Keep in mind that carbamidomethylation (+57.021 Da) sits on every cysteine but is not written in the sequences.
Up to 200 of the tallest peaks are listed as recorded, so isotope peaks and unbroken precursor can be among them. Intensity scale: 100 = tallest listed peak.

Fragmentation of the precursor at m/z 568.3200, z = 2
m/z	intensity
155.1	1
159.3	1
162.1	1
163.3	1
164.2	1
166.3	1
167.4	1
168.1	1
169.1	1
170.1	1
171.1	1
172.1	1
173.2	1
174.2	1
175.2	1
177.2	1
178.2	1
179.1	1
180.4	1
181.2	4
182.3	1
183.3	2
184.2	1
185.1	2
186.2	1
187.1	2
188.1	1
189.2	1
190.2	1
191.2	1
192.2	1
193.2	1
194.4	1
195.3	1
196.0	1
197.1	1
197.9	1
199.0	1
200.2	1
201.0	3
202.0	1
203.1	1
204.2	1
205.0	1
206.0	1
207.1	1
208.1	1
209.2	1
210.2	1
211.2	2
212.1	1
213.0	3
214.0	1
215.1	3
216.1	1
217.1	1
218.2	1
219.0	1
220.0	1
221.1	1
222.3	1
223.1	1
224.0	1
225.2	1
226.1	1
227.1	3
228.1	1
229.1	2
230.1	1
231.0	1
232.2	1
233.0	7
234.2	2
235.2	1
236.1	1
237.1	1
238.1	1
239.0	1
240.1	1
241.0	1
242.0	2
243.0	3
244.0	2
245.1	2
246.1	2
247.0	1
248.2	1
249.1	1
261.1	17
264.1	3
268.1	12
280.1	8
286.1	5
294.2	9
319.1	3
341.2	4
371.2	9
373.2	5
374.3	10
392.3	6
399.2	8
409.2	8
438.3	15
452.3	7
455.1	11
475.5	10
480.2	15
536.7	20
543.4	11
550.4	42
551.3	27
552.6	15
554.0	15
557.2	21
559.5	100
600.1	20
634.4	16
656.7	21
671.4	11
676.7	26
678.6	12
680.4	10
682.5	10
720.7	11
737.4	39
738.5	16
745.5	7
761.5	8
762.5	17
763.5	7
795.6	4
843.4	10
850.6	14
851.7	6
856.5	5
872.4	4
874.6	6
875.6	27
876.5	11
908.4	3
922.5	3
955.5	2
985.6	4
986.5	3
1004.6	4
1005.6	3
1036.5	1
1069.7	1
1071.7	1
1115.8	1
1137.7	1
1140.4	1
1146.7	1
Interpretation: MELQEIQLK[Label:2H(4)], likely or MEIQEIQLK[Label:2H(4)], long shot
Leucine and isoleucine cannot be told apart here.
Peaks accounted for, taking the likeliest candidate: 233.0 -> a2, 243.0 -> b2-H2O, 246.1 -> y2-H2O, 261.1 -> b2, 264.1 -> y2, 374.3 -> b3, 392.3 -> y3, 438.3 -> y7^2, 559.5 -> p-H2O^2, 634.4 -> y5, 745.5 -> y6-NH3, 762.5 -> y6, 763.5 -> y6 M+1, 872.4 -> b7, 875.6 -> y7, 876.5 -> y7 M+1, 985.6 -> b8, 1004.6 -> y8, 1005.6 -> y8 M+1

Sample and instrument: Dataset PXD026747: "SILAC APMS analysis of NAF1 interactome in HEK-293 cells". The sample was obtained from Homo sapiens. Conditions of this sample: strain: Flp-In T-REx 293; material: cells; time: 3 h induction. The peptides result from digestion with trypsin. The peptides were measured on LTQ Orbitrap Elite. Fragments were measured at unit resolution, so match them within 0.5 m/z.